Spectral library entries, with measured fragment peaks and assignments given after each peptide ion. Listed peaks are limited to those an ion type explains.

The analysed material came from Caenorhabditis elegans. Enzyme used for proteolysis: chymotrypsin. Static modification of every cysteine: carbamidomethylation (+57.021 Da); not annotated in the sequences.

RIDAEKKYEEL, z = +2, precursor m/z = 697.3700
132.102   11% (y1)
136.076   29% (imm. Y)
231.098   17% (internal EE-CO)
243.134   25% (y2-H2O)
259.093   11% (internal EE)
265.119   20% (internal YE-CO)
293.114   34% (internal YE)
368.195   12% (b3-NH3)
385.221   50% (b3)
422.157   12% (internal YEE)
557.304   17% (a5)
585.300   71% (b5)
713.397   70% (b6)
823.481   43% (b7-H2O)
824.462   18% (b7-NH3)
841.491   100% (b7)
976.557   16% (a8)
986.544   52% (b8-H2O)
1004.555   73% (b8)
1115.588   36% (b9-H2O)
1133.598   82% (b9)
1244.629   21% (b10-H2O)
1262.641   73% (b10)
ID confidence: very high

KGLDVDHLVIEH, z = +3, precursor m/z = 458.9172
143.118   20% (internal GL-CO)
156.077   100% (y1)
169.097   10% (b2-NH3)
171.113   16% (internal GL)
185.165   19% (internal LV-CO)
213.160   16% (internal LV)
267.110   41% (y2-H2O)
285.120   29% (y2)
299.208   21% (b3)
398.205   20% (y3)
497.274   18% (y4)
610.357   11% (y5)
611.307   12% (b6-NH3)
628.334   27% (b6)
747.419   13% (y6)
748.365   12% (b7-NH3)
765.392   50% (b7)
878.476   10% (b8)
ID confidence: very high

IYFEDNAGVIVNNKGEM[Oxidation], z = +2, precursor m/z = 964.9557
166.053   20% (y1)
229.093   13% (internal NN)
243.146   15% (internal NK)
249.124   22% (internal FE-CO)
249.160   100% (a2)
277.119   30% (internal FE)
277.155   69% (b2)
283.144   21% (internal YF-CO)
301.115   12% (internal DNA)
311.139   22% (internal YF)
357.189   18% (internal NNK)
358.136   13% (internal DNAG)
392.146   20% (internal FED)
416.216   26% (y4-CH4SO)
424.223   14% (b3)
429.210   14% (internal NKGE)
440.180   18% (internal YFE)
480.213   36% (y4)
530.259   12% (y10-NH3(2+))
553.264   12% (b4)
555.209   16% (internal YFED)
577.227   27% (y5-NH3)
594.257   31% (y5)
644.301   14% (y6-CH4SO)
691.273   16% (y6-NH3)
708.300   51% (y6)
743.369   18% (y7-CH4SO)
790.344   12% (y7-NH3)
807.368   37% (y7)
856.456   14% (y8-CH4SO)
920.452   40% (y8)
1012.544   13% (y10-CH4SO)
1076.543   26% (y10)
1147.585   12% (y11)
ID confidence: very high